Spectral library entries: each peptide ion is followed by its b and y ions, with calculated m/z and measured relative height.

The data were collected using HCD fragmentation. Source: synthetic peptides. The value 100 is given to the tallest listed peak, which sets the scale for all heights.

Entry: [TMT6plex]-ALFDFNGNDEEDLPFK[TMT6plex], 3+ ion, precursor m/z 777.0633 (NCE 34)
301.207	3	b1
310.702	22	y3²⁺
367.244	3	y4²⁺
376.276	25	y1
414.291	10	b2
523.344	17	y2
561.360	10	b3
620.397	100	y3
676.387	33	b4
733.481	6	y4
823.455	16	b5
848.508	8	y5
937.498	13	b6
977.551	4	y6
994.520	5	b7
1108.562	6	b8
1223.589	7	b9
1596.702	7	b12

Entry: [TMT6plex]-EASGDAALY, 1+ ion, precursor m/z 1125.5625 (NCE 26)
359.213	12	b1
430.250	13	b2
517.282	11	b3
574.303	6	b4
689.330	85	b5
760.367	39	b6
767.357	2	y8
831.405	88	b7
944.489	100	b8

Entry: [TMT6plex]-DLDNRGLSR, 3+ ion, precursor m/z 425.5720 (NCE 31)
175.119	6	y1
262.151	4	y2
294.682	2	y5²⁺
345.197	10	b1
351.704	100	y6²⁺
375.235	2	y3
409.217	1	y7²⁺
422.230	2	b5²⁺
432.257	14	y4
450.740	2	b6²⁺
458.281	6	b2
465.759	10	y8²⁺
507.283	3	b7²⁺
550.799	4	b8²⁺
573.308	68	b3
687.351	2	b4

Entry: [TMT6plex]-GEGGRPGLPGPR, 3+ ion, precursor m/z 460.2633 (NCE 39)
175.119	26	y1
213.627	15	y4²⁺
272.172	9	y2
287.192	8	b1
329.193	13	y3
343.693	50	b5²⁺
347.206	9	y7²⁺
416.234	23	b2
420.730	16	b7²⁺
426.246	100	y4
473.256	14	b3
477.272	40	b8²⁺
482.278	27	y10²⁺
525.798	8	b9²⁺
530.277	33	b4
539.330	7	y5
546.799	4	y11²⁺
554.309	66	b10²⁺
596.352	21	y6
693.404	97	y7

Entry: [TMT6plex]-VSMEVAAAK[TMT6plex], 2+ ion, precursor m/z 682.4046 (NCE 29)
329.239	81	b1
376.276	67	y1
416.271	18	b2
447.313	45	y2
518.350	34	y3
547.311	12	b3
589.387	58	y4
676.354	57	b4
688.456	35	y5
775.422	43	b5
817.498	31	y6
846.459	37	b6
917.496	50	b7
988.534	35	b8
1035.571	100	y8

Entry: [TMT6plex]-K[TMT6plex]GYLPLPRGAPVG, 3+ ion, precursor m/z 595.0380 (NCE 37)
175.108	3	y2
272.160	28	y3
294.218	9	b1²⁺
322.728	20	b2²⁺
343.198	2	y4
404.260	100	b3²⁺
432.259	2	y9²⁺
460.802	66	b4²⁺
509.328	15	b5²⁺
565.871	56	b6²⁺
587.428	4	b1
614.397	2	b7²⁺
644.450	4	b2
653.373	27	y7
692.447	1	b8²⁺
720.958	2	b9²⁺
756.477	6	b10²⁺
766.457	8	y8
805.003	2	b11²⁺
807.513	9	b3
863.510	67	y9
920.597	9	b4
976.594	10	y10
1130.734	5	b6
1139.657	2	y11
1196.679	8	y12

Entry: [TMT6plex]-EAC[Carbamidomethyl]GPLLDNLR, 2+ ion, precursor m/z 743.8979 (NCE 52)
175.119	100	y1
288.203	14	y2
359.213	83	b1
402.246	53	y3
430.250	32	b2
517.273	3	y4
590.281	27	b3
630.357	1	y5
647.302	54	b4
744.355	5	b5
857.439	3	b6

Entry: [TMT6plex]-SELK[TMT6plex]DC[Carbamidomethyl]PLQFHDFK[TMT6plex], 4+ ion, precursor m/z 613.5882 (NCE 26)
376.276	14	y1
388.219	54	y4²⁺
446.245	4	b2
458.797	6	b4²⁺
461.753	27	y5²⁺
516.310	37	b5²⁺
523.344	43	y2
525.782	6	y6²⁺
596.326	85	b6²⁺
605.327	49	b11³⁺
630.851	4	y8²⁺
631.675	1	y11³⁺
638.371	77	y3
643.670	83	b12³⁺
644.852	2	b7²⁺
669.369	7	y12³⁺
692.692	10	b13³⁺
701.394	38	b8²⁺
710.866	18	y9²⁺
712.383	2	y13³⁺
765.424	100	b9²⁺
768.379	2	y10²⁺
775.430	25	y4
838.958	53	b10²⁺
907.487	1	b11²⁺
922.498	12	y5
1050.557	3	y6